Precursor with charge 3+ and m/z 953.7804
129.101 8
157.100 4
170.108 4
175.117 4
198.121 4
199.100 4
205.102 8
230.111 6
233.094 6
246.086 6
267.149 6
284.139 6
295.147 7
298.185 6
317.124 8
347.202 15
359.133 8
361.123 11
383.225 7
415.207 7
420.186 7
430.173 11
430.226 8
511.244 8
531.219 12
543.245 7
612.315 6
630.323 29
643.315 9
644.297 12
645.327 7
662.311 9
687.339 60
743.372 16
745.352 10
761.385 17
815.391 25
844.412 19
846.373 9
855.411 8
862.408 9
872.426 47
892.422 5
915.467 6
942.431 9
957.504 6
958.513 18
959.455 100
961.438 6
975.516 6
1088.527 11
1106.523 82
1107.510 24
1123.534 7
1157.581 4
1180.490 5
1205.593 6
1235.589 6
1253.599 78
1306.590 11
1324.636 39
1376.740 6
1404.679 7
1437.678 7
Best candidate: TMTQSLVTLAEDNMAFFSGQGPGETAR 0.99
Modified residues: none
Calculated mass: 2858.3215 Da
Error: -0.7 ppm
Matched intensity: 72%
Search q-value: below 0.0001
Peaks accounted for:
ion	m/z
y1	175.117
y3	347.202
y6	630.323
y7	687.339
y8	815.391
y9	872.426
y10	959.455
y11	1106.523
y12	1253.599
y13	1324.636
b2	233.094
b6	662.311
b7	761.385
b9	975.516
b13	1404.679
y4-NH3(2+)	230.111
y6-H2O	612.315
y9-NH3	855.411
y10-NH3	942.431
y11-H2O	1088.527
y12-H2O	1235.589
y14-H2O	1437.678
b5-H2O	531.219
b6-H2O	644.297
b7-H2O	743.372
b8-H2O	844.412
b9-H2O	957.504
b11-H2O	1157.581
a2	205.102
FSGQ internal	420.186
TQSL internal	430.226

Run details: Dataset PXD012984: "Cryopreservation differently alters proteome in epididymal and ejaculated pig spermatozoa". Species sampled: Sus scrofa domesticus. Conditions of this sample: material: spermatozoa. The digesting enzyme was trypsin. Spectrometer: TripleTOF 5600.